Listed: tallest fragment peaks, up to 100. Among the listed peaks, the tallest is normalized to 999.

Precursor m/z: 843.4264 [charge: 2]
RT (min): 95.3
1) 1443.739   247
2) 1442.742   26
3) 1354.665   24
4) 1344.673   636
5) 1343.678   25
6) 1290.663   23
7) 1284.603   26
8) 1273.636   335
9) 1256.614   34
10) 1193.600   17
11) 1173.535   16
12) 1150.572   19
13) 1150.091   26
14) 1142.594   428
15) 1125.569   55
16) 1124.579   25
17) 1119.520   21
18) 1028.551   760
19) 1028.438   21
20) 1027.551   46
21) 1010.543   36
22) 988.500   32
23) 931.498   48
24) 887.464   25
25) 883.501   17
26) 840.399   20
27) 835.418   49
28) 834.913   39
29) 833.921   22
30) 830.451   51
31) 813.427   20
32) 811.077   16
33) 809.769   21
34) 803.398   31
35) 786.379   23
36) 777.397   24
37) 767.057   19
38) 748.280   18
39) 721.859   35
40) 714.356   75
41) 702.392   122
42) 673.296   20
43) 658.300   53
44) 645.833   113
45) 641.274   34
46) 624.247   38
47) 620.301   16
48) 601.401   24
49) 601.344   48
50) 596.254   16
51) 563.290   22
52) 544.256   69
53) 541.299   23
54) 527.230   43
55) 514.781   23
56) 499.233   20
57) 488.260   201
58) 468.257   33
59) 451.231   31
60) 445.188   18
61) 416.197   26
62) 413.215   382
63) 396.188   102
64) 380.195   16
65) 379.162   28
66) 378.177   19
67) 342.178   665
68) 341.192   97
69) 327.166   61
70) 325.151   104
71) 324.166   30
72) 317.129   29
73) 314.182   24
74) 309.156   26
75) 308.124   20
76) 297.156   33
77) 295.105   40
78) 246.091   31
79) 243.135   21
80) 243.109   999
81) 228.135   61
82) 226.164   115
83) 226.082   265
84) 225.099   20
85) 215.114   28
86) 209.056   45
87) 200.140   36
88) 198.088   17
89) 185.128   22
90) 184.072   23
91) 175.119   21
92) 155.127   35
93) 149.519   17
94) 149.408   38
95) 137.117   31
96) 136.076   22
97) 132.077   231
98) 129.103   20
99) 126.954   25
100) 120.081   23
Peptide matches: {"NQVAMNPTQTIFDAK[Label:13C(6)15N(2)]": 0.99}
Mods: a heavy SILAC label on K15
Elemental formula: C66[13C]6H116N18[15N]2O24S
Calculated monoisotopic mass: 1684.8334 Da
Share of listed intensity explained: 80%
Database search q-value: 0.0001
From protein: Heat shock 70 kDa protein cognate 4 (Hsc70-4, P11147)
Protein positions: 57-71
Observed mass: 1684.838 Da
Peak identities: 243.109 b2, 1028.551 y9, 342.178 b3, 1344.673 y12, 1142.594 y10, 413.215 b4, 1273.636 y11, 226.082 b2-NH3, 1443.739 y13, 488.260 y4, 702.392 y6, 226.164 y2, 325.151 b3-NH3, 396.188 b4-NH3, 341.192 y3, 544.256 b5, 228.135 internal QV, 327.166 internal PTQ, 1125.569 y10-NH3, 658.300 b6, 830.451 y7, 835.418 p-NH3(2+) isotope, 931.498 y8, 601.344 y5, 527.230 b5-NH3, 834.913 p-NH3(2+), 200.140 internal QV-CO, 1010.543 y9-H2O, 155.127 y1, 1256.614 y11-NH3, 641.274 b6-NH3, 246.091 internal MN, 137.117 y1-H2O, 324.166 b3-H2O, 317.129 internal AMN, 215.114 a2, 416.197 internal VAMN, 309.156 internal PTQ-H2O, 1124.579 y10-H2O, 777.397 y14-H2O(2+), 314.182 a3, 120.081 immonium F, 514.781 y9(2+), 541.299 internal PTQTI, 563.290 y10-NH3(2+), 225.099 b2-H2O, 813.427 y7-NH3

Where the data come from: Sample source (organism): Drosophila melanogaster. Recorded for this sample: strain: S2R+; material: cells; silac mix: Hakai knockdown (heavy) vs lacZ control knockdown (light), forward. Protein digestion was performed with trypsin. Fragmentation: HCD; instrument: Q Exactive Plus.